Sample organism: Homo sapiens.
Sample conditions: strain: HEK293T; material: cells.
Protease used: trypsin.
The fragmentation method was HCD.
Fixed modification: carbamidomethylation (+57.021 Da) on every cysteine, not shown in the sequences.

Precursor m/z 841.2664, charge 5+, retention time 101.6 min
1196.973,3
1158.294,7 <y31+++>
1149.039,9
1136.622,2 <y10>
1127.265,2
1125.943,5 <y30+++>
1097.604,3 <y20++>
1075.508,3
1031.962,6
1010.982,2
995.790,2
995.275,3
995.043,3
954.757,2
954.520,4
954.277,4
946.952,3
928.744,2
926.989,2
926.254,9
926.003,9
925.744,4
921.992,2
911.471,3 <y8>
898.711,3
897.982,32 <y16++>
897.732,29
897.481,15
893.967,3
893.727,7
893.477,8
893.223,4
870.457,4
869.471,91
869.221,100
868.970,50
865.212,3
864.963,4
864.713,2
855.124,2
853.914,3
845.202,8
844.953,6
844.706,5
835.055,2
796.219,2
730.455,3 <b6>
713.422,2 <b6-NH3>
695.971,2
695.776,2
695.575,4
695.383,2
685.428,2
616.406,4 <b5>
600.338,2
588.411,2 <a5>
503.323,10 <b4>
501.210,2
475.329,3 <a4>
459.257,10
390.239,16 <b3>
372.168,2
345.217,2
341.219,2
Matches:
1) LLYILNPPETQVEKEQITGQIDKSTVKPKPQLSHSSR, 0.90
Mods: none
Molecular formula: C186H309N51O59
Calculated monoisotopic mass: 4201.2747 Da
Share of listed intensity explained: 17%
Backbone bonds with an ion: 9 of 36
Protein match: E3 ubiquitin-protein ligase RBBP6 (RBBP6, Q7Z6E9)
Species: Homo sapiens